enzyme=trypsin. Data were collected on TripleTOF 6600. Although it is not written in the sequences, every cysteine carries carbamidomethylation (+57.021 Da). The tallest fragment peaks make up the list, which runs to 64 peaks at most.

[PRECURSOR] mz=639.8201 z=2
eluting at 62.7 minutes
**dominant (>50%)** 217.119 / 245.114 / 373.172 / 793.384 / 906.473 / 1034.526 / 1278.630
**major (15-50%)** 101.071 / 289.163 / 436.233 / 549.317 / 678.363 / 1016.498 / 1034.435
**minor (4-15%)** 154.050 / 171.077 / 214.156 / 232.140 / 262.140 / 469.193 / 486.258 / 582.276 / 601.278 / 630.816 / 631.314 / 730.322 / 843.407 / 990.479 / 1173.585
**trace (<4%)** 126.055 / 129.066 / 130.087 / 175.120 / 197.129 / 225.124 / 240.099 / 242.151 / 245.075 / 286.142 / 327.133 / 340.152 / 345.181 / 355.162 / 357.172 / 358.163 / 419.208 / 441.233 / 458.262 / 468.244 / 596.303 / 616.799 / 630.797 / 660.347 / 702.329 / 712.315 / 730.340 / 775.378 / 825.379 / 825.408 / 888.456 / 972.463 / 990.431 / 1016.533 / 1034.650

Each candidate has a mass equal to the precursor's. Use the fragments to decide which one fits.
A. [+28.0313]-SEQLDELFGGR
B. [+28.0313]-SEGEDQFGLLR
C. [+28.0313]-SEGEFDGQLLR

A ([+28.0313]-SEQLDELFGGR).

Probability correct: 0.90
Ions assigned:
175.120 → y1
232.140 → y2
289.163 → y3
436.233 → y4
549.317 → y5
678.363 → y6
793.384 → y7
906.473 → y8
1034.526 → y9
245.114 → b2
373.172 → b3
486.258 → b4
601.278 → b5
730.322 → b6
843.407 → b7
990.479 → b8
419.208 → y4-NH3
660.347 → y6-H2O
775.378 → y7-H2O
888.456 → y8-H2O
1016.533 → y9-H2O
355.162 → b3-H2O
468.244 → b4-H2O
712.315 → b6-H2O
825.408 → b7-H2O
972.463 → b8-H2O
217.119 → a2
345.181 → a3
458.262 → a4
702.329 → a6
630.816 → p-H2O²⁺
631.314 → p-NH3²⁺
1278.630 → p
214.156 → QL-CO internal
242.151 → QL internal
245.075 → DE internal
340.152 → LDE-H2O internal
358.163 → LDE internal
101.071 → imm(Q)